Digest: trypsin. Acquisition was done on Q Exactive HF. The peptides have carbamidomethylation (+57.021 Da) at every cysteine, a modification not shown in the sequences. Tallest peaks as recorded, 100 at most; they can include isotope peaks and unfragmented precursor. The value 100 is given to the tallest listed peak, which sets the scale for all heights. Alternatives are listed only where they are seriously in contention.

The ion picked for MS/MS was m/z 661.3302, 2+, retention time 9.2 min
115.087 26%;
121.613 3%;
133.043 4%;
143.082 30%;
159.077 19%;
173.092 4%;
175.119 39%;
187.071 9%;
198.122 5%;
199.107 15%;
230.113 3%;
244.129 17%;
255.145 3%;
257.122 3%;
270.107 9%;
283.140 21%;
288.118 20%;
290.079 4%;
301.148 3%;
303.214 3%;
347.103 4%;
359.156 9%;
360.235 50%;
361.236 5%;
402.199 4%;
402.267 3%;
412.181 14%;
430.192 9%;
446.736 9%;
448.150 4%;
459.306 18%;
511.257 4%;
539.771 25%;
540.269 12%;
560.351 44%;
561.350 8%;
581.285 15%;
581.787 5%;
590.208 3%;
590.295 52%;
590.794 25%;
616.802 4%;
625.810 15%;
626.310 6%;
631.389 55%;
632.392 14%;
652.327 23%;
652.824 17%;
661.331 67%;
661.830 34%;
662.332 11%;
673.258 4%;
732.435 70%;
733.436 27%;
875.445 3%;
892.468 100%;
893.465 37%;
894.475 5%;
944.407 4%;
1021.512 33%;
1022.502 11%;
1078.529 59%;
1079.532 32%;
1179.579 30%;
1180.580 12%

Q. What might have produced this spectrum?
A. AATGECTATVGKR
Chance of being right: 99%
Alternative assignments: nothing close

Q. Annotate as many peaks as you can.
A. a2 = 115.087, C(cam) immonium = 133.043, b2 = 143.082, internal TG = 159.077, internal AT = 173.092, y1 = 175.119, internal GE = 187.071, internal ATG = 230.113, b3 = 244.129, internal TGE-H2O = 270.107, b4-H2O = 283.140, internal TGE = 288.118, internal EC = 290.079, b4 = 301.148, y2 = 303.214, internal GEC = 347.103, internal ATGE = 359.156, y3 = 360.235, y3 iso1 = 361.236, a5 = 402.199, b5-H2O = 412.181, b5 = 430.192, y8^2 = 446.736, internal TGEC = 448.150, y4 = 459.306, y9^2 = 511.257, y10^2 = 539.771, y10^2 iso1 = 540.269, y5 = 560.351, y5 iso1 = 561.350, y11-H2O^2 = 581.285, y11-H2O^2 iso1 = 581.787, y11^2 = 590.295, y11^2 iso1 = 590.794, y12-H2O^2 = 616.802, y12^2 = 625.810, y12^2 iso1 = 626.310, y6 = 631.389, y6 iso1 = 632.392, precursor-H2O^2 = 652.327, precursor-H2O^2 iso1 = 652.824, precursor^2 = 661.331, precursor^2 iso1 = 661.830, precursor^2 iso2 = 662.332, b7-H2O = 673.258, y7 = 732.435, y7 iso1 = 733.436, y8-NH3 = 875.445, y8 = 892.468, y8 iso1 = 893.465, y8 iso2 = 894.475, b10-H2O = 944.407, y9 = 1021.512, y10 = 1078.529, y10 iso1 = 1079.532, y11 = 1179.579, y11 iso1 = 1180.580

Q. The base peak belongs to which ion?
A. The ion observed at m/z 892.468 is y8. It represents the last 8 residues (CTATVGKR), charge 1+.

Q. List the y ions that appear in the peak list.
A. y1, y2, y3, y4, y5, y6, y7, y8, y9, y10, y11 and y12.

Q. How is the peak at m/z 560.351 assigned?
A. m/z 560.351 is due to y5, that is, the last 5 residues (TVGKR), charge 1+.